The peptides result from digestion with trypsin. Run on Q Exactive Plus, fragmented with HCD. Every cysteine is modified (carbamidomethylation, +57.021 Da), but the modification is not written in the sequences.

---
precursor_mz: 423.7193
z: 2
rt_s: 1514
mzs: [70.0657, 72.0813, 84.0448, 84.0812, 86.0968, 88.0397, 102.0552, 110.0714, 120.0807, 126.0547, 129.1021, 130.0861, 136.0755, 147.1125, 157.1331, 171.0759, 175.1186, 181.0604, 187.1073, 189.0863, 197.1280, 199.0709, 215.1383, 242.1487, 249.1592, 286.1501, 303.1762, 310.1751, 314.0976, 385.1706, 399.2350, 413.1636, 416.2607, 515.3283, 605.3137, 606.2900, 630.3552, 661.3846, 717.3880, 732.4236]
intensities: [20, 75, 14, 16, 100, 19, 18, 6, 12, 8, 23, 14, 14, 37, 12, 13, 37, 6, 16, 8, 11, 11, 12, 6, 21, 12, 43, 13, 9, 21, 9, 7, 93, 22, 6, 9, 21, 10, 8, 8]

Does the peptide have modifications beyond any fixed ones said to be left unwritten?
No, nothing to report.

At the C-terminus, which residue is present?
Arginine (R).

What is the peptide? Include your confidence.
1. ESDVLQR [0.99]

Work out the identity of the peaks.
72.0813 -> V immonium; 84.0448 -> E-H2O immonium; 86.0968 -> L/I immonium; 88.0397 -> D immonium; 102.0552 -> a1; 175.1186 -> y1; 189.0863 -> a2; 199.0709 -> b2-H2O; 242.1487 -> internal-LQ; 286.1501 -> y2-NH3; 303.1762 -> y2; 314.0976 -> b3-H2O; 399.2350 -> y3-NH3; 413.1636 -> b4-H2O; 416.2607 -> y3; 515.3283 -> y4; 630.3552 -> y5; 717.3880 -> y6

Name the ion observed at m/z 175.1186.
m/z 175.1186, ion y1, the last residue (R), charge 1+.

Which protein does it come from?
Peripheral plasma membrane protein CASK (Cask, O70589), residues 878 to 884; number of other genes with the same peptide: 1.

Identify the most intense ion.
The ion at m/z 86.0968 is L/I immonium, corresponding to the immonium ion of leucine or isoleucine.

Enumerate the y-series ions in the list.
y1, y2, y3, y4, y5 and y6.